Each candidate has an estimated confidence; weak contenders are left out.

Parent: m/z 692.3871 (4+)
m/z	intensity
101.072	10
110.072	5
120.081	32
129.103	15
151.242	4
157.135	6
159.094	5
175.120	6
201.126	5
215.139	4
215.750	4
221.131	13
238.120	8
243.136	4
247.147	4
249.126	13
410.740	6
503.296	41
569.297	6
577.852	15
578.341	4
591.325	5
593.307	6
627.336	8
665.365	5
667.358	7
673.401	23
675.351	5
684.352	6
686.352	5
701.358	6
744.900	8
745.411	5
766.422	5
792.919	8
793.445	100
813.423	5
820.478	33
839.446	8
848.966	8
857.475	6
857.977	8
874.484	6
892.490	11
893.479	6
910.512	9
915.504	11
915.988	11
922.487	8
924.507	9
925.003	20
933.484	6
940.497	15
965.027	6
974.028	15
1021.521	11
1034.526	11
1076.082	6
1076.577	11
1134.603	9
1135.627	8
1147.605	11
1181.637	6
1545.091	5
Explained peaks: 101.072 immonium Q, 110.072 immonium H, 120.081 immonium F, 175.120 y1, 201.126 a2, 215.139 internal TL, 221.131 internal FT-CO, 247.147 internal VF, 249.126 internal FT, 410.740 y8++, 503.296 y5, 591.325 b10++, 593.307 b5, 667.358 internal PTRPNT, 673.401 y7, 675.351 b6-NH3, 793.445 y15++, 820.478 y8, 839.446 b7, 848.966 y16-NH3++, 857.475 y16++, 857.977 y16++ isotope, 915.504 b16-H2O++, 915.988 b16-NH3++, 922.487 b8-H2O, 924.507 b16++, 940.497 b8, 965.027 b17-H2O++, 974.028 b17++, 1076.082 b19++, 1076.577 b19++ isotope, 1181.637 b10
Peptide: IDLNHVFTLQPTRPNTVFGIGALSR (90%)
Mods: none; Calculated mass: 2765.4977 Da; Mass error: +7.8 ppm; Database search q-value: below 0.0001; Protein: Alcohol dehydrogenase (C3Y92_16320, A0A4V0YR64); Position in protein: 8-32; Residues whose order the peaks leave open: I1-H5, V6-F7, P11-T16, G21-S24

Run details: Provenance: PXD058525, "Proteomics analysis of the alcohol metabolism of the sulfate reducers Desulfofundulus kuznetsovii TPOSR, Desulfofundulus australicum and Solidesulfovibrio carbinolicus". Sample details: material: cells; genotype: wild type; treatment: electron donor: methanol; dose: 20 mM; medium: sulfate basal medium with cobalt and vitamin B12; time: mid-exponential phase. The sample was digested using trypsin. MS instrument: Orbitrap Exploris 480 | fragmentation: HCD.